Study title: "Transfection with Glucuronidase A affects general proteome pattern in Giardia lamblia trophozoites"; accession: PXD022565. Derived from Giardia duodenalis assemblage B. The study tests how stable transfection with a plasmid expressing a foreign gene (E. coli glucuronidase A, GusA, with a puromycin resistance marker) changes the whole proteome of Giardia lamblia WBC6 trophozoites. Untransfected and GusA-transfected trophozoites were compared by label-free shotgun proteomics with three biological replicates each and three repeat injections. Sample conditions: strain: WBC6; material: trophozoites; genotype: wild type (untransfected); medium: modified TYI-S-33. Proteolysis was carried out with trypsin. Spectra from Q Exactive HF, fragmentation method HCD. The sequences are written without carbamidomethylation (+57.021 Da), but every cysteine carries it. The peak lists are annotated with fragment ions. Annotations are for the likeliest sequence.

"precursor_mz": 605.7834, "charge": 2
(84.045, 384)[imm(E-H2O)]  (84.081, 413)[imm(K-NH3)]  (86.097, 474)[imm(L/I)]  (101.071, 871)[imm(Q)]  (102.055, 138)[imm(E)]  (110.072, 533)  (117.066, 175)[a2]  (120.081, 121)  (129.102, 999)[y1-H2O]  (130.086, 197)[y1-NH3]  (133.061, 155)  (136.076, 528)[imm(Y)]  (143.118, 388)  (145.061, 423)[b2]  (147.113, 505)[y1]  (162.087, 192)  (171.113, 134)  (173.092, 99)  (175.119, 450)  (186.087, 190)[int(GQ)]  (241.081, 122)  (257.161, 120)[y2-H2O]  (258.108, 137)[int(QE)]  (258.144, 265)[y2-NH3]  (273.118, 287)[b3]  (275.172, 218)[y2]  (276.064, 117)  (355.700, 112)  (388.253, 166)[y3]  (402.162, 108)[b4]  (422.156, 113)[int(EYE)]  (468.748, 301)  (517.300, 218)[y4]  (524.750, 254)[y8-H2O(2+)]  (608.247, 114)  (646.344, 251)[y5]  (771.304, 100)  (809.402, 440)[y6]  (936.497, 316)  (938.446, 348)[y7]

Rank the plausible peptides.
{"SGQEYEELQK": "99%"}

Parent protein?
Viral A-type inclusion protein repeat protein/ Coiled-coil protein (QR46_3994, A0A132NPU0), residues 274 to 283.

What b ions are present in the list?
b2, b3 and b4.